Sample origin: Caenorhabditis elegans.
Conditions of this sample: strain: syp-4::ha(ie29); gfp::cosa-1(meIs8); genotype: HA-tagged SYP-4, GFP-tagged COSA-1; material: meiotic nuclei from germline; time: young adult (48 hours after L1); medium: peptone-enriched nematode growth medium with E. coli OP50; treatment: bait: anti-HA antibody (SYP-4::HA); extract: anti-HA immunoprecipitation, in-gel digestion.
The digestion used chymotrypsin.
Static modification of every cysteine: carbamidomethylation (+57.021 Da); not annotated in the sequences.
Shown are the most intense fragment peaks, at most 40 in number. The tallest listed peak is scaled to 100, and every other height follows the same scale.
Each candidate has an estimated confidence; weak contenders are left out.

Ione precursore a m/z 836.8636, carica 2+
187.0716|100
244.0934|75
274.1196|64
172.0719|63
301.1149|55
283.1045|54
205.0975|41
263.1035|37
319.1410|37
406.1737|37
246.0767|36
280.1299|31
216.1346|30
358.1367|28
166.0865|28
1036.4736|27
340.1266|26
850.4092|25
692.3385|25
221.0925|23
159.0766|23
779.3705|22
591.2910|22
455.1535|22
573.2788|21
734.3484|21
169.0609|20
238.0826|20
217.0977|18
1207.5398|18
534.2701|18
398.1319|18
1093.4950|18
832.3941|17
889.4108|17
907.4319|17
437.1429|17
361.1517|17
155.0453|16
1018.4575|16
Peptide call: FGNSKGTSAGEGGGEGNF, almost certain, 99%
Elemental formula: C69H101N21O28 | Theoretical neutral mass: 1671.7125 Da | Precursor mass error: +0.1 ppm | Bond coverage: 14 of 17 | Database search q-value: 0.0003 | Taxon: Caenorhabditis elegans | Measured neutral mass: 1671.713 Da | Residues the ladder does not order: F1-G2, E15-G16
Peak labels: y1+ (166.0865), internal GGG (172.0719), b2+ (205.0975), internal GEG (244.0934), y2-NH3+ (263.1035), y2+ (280.1299), internal EGN-H2O (283.1045), internal EGN (301.1149), b3+ (319.1410), internal GEGN (358.1367), b4+ (406.1737), b5+ (534.2701), b6-H2O+ (573.2788), b6+ (591.2910), b7+ (692.3385), b8+ (779.3705), b9-H2O+ (832.3941), b9+ (850.4092), b10+ (907.4319), b11-H2O+ (1018.4575), b11+ (1036.4736), b12+ (1093.4950), b14+ (1207.5398)